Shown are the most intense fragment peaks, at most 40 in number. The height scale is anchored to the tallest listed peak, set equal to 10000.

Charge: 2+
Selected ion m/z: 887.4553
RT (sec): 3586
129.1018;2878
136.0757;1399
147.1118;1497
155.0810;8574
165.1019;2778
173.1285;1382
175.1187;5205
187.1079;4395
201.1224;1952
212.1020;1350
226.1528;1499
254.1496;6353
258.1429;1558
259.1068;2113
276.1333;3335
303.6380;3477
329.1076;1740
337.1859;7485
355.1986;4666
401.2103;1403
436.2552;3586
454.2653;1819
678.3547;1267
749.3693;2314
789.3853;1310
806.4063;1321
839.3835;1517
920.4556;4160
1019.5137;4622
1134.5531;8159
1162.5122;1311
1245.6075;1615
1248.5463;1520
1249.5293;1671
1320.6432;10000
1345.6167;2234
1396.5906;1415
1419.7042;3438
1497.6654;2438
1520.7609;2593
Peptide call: PGVTVK(+58.01)DVNQQEFVR (0.75)
Precursor neutral mass: 1772.896 Da
Explained peaks:
m/z 175.1187: y1
m/z 678.3547: y5
m/z 806.4063: y6
m/z 920.4556: y7
m/z 1019.5137: y8
m/z 1134.5531: y9
m/z 1320.6432: y10
m/z 1419.7042: y11
m/z 1520.7609: y12
m/z 155.0810: b2
m/z 254.1496: b3
m/z 355.1986: b4
m/z 454.2653: b5
m/z 789.3853: y6-NH3
m/z 337.1859: b4-H2O
m/z 436.2552: b5-H2O
m/z 226.1528: a3
m/z 173.1285: int. VT-CO
m/z 201.1224: int. VT
m/z 258.1429: int. GVT

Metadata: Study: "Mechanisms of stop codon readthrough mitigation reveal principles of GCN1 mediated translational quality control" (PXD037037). Organisms in this study: Caenorhabditis elegans and Homo sapiens. Protease used: trypsin. Mass spectrometer Q Exactive HF, fragmentation HCD.